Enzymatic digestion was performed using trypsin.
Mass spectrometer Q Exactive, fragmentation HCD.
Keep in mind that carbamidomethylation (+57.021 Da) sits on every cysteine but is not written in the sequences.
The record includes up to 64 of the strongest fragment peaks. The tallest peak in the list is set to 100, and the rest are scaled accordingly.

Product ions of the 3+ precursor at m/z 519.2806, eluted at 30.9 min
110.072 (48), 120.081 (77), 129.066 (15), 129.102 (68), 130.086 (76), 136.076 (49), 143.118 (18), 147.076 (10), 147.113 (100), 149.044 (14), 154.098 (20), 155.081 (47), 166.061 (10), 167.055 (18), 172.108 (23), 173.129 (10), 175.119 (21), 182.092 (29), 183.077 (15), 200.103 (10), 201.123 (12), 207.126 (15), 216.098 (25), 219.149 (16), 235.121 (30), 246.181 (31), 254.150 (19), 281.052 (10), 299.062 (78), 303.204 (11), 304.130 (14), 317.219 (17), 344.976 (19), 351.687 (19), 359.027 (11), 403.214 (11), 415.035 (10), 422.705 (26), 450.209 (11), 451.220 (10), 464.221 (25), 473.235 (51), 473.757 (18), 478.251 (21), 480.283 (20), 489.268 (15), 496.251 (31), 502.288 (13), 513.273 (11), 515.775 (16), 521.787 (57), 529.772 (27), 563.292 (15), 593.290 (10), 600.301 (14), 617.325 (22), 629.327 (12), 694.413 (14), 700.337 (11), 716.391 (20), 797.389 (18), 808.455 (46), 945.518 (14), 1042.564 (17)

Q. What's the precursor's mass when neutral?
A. By the relation M = (m/z − 1.00728) × 3, M is 1554.820 Da.

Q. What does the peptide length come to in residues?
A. A total of 14 residues.

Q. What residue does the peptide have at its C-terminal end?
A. K (lysine).

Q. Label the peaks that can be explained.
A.
y1 147.11
y1-NH3 130.09
y1-H2O 129.10
y9 2+ 521.79
b9-H2O 2+ 473.24
imm Y 136.08
imm H 110.07
y7 808.46
y2 246.18
b5-H2O 496.25
internal PH 235.12
b2-H2O 182.09
b10-H2O 2+ 529.77
b8-H2O 2+ 422.71
internal TN 216.10
a2 172.11
y4 480.28
y3 317.22
y9 1042.56
b2-NH3 183.08
internal PHNTL 563.29
y6 694.41
y8 945.52
y11 2+ 629.33
internal VT 201.12
internal TNPH 450.21
p-H2O 3+ 513.27
b2 200.10
internal VT-CO 173.13

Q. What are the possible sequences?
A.
* QAVTNPHNTLYAVK, 99%

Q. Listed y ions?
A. y1, y2, y3, y4, y6, y7, y8, y9 and y11.

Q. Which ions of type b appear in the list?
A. b2.

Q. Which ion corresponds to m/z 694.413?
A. The m/z 694.413 peak is y6, meaning the last 6 residues (TLYAVK), charge 1+.